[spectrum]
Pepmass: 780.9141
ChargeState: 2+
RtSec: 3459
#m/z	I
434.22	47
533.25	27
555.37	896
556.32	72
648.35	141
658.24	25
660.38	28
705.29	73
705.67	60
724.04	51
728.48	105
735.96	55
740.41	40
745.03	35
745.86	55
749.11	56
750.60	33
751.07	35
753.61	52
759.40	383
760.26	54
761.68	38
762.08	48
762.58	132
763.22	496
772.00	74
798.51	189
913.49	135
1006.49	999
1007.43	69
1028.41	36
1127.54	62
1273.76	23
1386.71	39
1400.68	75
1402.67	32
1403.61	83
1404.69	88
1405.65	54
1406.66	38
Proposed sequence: [+304.2071]-EVDDQDPVALR
Posterior probability: 0.99
Other contenders: none
Modified residues: a TMTpro tag on the N-terminus; Calculated monoisotopic mass: 1559.8116 Da; Backbone bonds with an ion: 7 of 10; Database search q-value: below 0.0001; From protein: Putative carbohydrate kinase (KY5_2659c, A0A291Q866); Location: 327-337; Species: Streptomyces formicae; Observed mass: 1559.814 Da
Fragment ions: 434.22 [b1] | 533.25 [b2] | 555.37 [y5] | 556.32 [y5 M+1] | 648.35 [b3] | 763.22 [b4] | 772.00 [prec-H2O++] | 798.51 [y7] | 913.49 [y8] | 1006.49 [b6] | 1007.43 [b6 M+1] | 1028.41 [y9] | 1127.54 [y10] | 1273.76 [b9] | 1386.71 [b10]

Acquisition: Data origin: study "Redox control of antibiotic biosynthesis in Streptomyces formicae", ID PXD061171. Sample organism: Streptomyces formicae. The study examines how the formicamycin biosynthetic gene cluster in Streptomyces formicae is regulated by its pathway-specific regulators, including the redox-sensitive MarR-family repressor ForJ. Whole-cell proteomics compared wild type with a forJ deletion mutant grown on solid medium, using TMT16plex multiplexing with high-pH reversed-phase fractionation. Sample conditions: material: whole-cell biomass; medium: SFM agar; time: 5 days growth. enzyme=trypsin. Setup: Orbitrap Eclipse, CID. The fragment scans are low resolution (about ±0.5 m/z).